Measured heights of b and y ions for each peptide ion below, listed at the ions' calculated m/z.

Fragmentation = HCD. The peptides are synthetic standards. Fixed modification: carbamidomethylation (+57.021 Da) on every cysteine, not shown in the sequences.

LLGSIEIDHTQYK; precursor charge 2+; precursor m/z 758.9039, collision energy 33
147.11	22	y1+
227.18	74	b2+
284.20	26	b3+
310.18	32	y2+
371.23	33	b4+
438.23	12	y3+
452.73	4	y7++
484.31	4	b5+
517.25	10	y8++
539.28	37	y4+
540.29	6	b10++
573.79	15	y9++
613.36	6	b6+
617.31	18	y10++
645.82	75	y11++
676.34	63	y5+
702.36	42	y12++
791.37	62	y6+
841.47	2	b8+
904.45	56	y7+
978.53	6	b9+
1033.49	84	y8+
1079.57	5	b10+
1146.58	33	y9+
1207.63	6	b11+
1233.61	18	y10+
1290.63	100	y11+
1370.70	3	b12+
1403.72	5	y12+

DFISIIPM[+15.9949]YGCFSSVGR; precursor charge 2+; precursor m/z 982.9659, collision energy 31
175.12	4	y1+
232.14	5	y2+
263.10	38	b2+
376.19	24	b3+
418.24	1	y4+
463.22	22	b4+
505.27	4	y5+
576.30	10	b5+
638.78	43	y11++
652.34	4	y6+
689.39	1	b6+
695.32	5	y12++
812.37	4	y7+
869.39	10	y8+
1032.46	13	y9+
1179.49	2	y10+
1276.54	100	y11+
1389.63	20	y12+
1502.71	2	y13+
1589.75	4	y14+

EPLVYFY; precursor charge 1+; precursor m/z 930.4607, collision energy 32
227.10	30	b2+
329.15	89	y2+
340.19	100	b3+
439.26	100	b4+
492.21	13	y3+
602.32	57	b5+

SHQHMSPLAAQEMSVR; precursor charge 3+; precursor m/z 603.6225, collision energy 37
175.12	81	y1+
225.10	48	b2+
274.19	17	y2+
311.13	30	b5++
353.16	33	b3+
354.65	57	b6++
361.22	29	y3+
403.17	99	b7++
446.22	11	y8++
459.72	29	b8++
490.22	38	b4+
492.26	73	y4+
495.23	21	b9++
621.30	75	y5+
659.30	10	b12++
708.29	58	b6+
749.36	81	y6+
820.40	97	y7+
891.44	100	y8+
918.43	11	b8+
1004.52	24	y9+
1060.50	14	b10+
1101.57	16	y10+

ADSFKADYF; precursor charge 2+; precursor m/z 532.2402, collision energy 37
166.09	100	y1+
187.07	43	b2+
274.10	15	b3+
329.15	10	y2+
421.17	3	b4+
549.27	26	b5+
620.30	5	b6+
643.31	12	y5+
735.33	15	b7+
790.38	3	y6+
877.41	4	y7+
898.39	2	b8+

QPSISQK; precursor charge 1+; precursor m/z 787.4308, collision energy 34
147.11	17	y1+
226.12	10	b2+
275.17	24	y2+
313.15	8	b3+
362.20	100	y3+
426.23	5	b4+
475.29	20	y4+
513.27	10	b5+
562.32	40	y5+
641.33	40	b6+
659.37	52	y6+

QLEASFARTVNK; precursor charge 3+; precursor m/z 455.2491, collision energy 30
131.08	1	y2++
147.11	43	y1+
242.15	5	b2+
261.16	30	y2+
309.19	2	y5++
344.71	24	y6++
360.22	2	y3+
418.24	34	y7++
461.27	2	y4+
461.76	81	y8++
497.28	100	y9++
552.30	6	b10++
561.80	73	y10++
609.32	13	b11++
617.37	7	y5+
618.34	11	y11++
688.41	24	y6+
835.48	14	y7+
922.51	24	y8+
993.55	8	y9+

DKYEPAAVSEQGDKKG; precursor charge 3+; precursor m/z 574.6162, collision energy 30
204.13	14	y2+
244.13	25	b2+
316.67	5	y6++
317.15	7	b5++
332.23	30	y3+
352.67	7	b6++
388.18	10	b7++
407.19	14	b3+
424.71	25	y8++
474.24	9	y9++
481.23	6	b9++
504.28	19	y5+
545.28	5	y11++
593.81	100	y12++
632.34	20	y6+
658.33	12	y13++
704.33	24	b6+
739.86	44	y14++
761.38	16	y7+
775.36	63	b7+
848.41	61	y8+
874.43	18	b8+
947.48	9	y9+
961.46	6	b9+
1018.52	12	y10+
1186.61	11	y12+

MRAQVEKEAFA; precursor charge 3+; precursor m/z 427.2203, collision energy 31
237.12	17	y2+
244.13	8	b4++
288.15	19	b2+
358.18	3	b6++
359.19	12	b3+
422.23	9	b7++
486.75	38	b8++
487.24	100	b4+
522.27	95	b9++
565.30	16	y5+
574.81	22	y10++
586.31	42	b5+
595.80	11	b10++
694.34	12	y6+
715.36	80	b6+
843.45	16	b7+
972.49	8	b8+

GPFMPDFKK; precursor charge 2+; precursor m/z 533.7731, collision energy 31
147.11	8	y1+
155.08	41	b2+
275.21	8	y2+
302.15	63	b3+
422.28	20	y3+
433.19	6	b4+
505.26	10	y8++
537.30	5	y4+
634.36	100	y5+
765.40	40	y6+
912.46	42	y7+

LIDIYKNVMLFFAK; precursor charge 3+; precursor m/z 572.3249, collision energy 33
147.11	23	y1+
183.11	2	y3++
218.15	34	y2+
227.18	39	b2+
342.20	33	b3+
365.22	38	y3+
455.29	3	b4+
480.28	1	b8++
512.29	37	y4+
549.31	27	y9++
618.35	4	b5+
625.37	41	y5+
630.84	36	y10++
687.39	14	y11++
744.90	100	y12++
746.44	3	b6+
749.41	5	b12++
756.41	42	y6+
801.44	20	y13++
855.48	19	y7+
860.49	11	b7+
959.56	7	b8+
969.52	54	y8+
1090.60	3	b9+
1097.62	22	y9+
1260.68	11	y10+